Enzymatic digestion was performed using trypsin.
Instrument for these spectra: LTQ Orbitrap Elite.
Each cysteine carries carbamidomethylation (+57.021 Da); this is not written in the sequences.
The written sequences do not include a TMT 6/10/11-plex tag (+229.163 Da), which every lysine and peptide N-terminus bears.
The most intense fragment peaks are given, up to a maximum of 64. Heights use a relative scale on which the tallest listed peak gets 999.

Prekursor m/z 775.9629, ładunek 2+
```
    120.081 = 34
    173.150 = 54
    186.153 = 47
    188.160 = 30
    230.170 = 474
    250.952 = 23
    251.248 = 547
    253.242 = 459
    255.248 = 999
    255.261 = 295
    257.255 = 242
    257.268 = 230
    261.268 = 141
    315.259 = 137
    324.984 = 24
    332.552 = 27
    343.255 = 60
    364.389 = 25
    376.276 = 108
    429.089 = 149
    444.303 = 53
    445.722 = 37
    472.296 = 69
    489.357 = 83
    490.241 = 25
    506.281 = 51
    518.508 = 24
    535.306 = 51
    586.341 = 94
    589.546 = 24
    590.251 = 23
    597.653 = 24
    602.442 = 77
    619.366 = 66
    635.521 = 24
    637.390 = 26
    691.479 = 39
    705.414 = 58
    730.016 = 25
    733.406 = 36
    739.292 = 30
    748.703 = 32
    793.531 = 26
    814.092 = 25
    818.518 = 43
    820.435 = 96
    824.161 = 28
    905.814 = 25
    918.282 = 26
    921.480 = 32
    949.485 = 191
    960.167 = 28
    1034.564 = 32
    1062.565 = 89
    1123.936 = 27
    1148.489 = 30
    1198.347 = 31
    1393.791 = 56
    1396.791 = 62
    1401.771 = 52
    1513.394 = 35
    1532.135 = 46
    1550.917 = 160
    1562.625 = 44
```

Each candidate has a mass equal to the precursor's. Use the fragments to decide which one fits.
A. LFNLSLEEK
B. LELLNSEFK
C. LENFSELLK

LENFSELLK (C).

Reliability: firm, 99%
Fragment assignments: {"intact tag": 230.170, "b6": 949.485, "precursor": 1550.917, "a1": 315.259, "y1": 376.276, "b5": 820.435, "b3": 586.341, "b7": 1062.565, "y2": 489.357, "y3": 602.442, "b2": 472.296, "b1": 343.255, "a4": 705.414, "a2": 444.303, "y5": 818.518, "b4": 733.406, "F immonium": 120.081, "a7": 1034.564, "a6": 921.480}